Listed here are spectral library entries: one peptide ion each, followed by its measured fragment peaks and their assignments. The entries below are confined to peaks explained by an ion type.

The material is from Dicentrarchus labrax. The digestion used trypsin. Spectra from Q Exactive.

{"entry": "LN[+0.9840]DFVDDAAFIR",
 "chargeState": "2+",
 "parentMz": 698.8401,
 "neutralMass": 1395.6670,
 "ions": {"120.081": [603, "imm. F"], "175.119": [256, "y1"], "187.108": [113, "int(VD-CO)"], "201.123": [246, "a2"], "211.108": [35, "b2-H2O"], "215.103": [66, "int(VD)"], "229.118": [327, "b2"], "231.061": [50, "int(N[+0.9840]D)"], "235.108": [228, "int(DF-CO)"], "263.102": [139, "int(DF)"], "288.203": [59, "y2"], "344.145": [640, "b3"], "362.171": [44, "int(DFV)"], "373.135": [64, "int(DDAA)"], "378.129": [131, "int(N[+0.9840]DF)"], "418.244": [53, "y3-NH3"], "435.271": [93, "y3"], "463.218": [165, "a4"], "477.197": [41, "int(N[+0.9840]DFV)"], "491.213": [72, "b4"], "506.307": [138, "y4"], "577.346": [438, "y5"], "692.372": [379, "y6"], "807.398": [999, "y7"], "906.466": [567, "y8"], "1053.536": [169, "y9"], "1168.566": [223, "y10"], "1283.593": [92, "y11"]}}
Confidence: confident, 99%

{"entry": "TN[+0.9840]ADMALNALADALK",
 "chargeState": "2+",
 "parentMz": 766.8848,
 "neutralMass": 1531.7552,
 "ions": {"129.102": [197, "y1-H2O"], "130.086": [156, "y1-NH3"], "147.113": [321, "y1"], "159.076": [144, "int(N[+0.9840]A-CO)"], "187.071": [183, "int(N[+0.9840]A)"], "199.071": [167, "b2-H2O"], "217.082": [807, "b2"], "219.080": [115, "int(DM-CO)"], "247.075": [180, "int(DM)"], "258.108": [94, "int(ADA)"], "260.124": [160, "a3"], "260.197": [183, "y2"], "270.108": [133, "b3-H2O"], "288.119": [252, "b3"], "299.171": [197, "int(ALN)"], "302.098": [501, "int(N[+0.9840]AD)"], "318.111": [245, "int(ADM)"], "331.234": [340, "y3"], "370.208": [189, "int(ALNA)"], "371.192": [115, "int(ALAD)"], "385.135": [493, "b4-H2O"], "403.146": [503, "b4"], "433.139": [85, "int(N[+0.9840]ADM)"], "446.261": [395, "y4"], "516.176": [247, "b5-H2O"], "517.298": [501, "y5"], "534.186": [89, "b5"], "587.213": [266, "b6-H2O"], "605.223": [115, "b6"], "630.381": [396, "y6"], "700.296": [104, "b7-H2O"], "701.418": [438, "y7"], "798.436": [83, "y8-NH3"], "815.461": [933, "y8"], "903.386": [122, "b9"], "928.545": [999, "y9"], "999.582": [995, "y10"], "1130.623": [377, "y11"], "1245.650": [452, "y12"], "1316.686": [100, "y13"]}}
Confidence: confident, 98%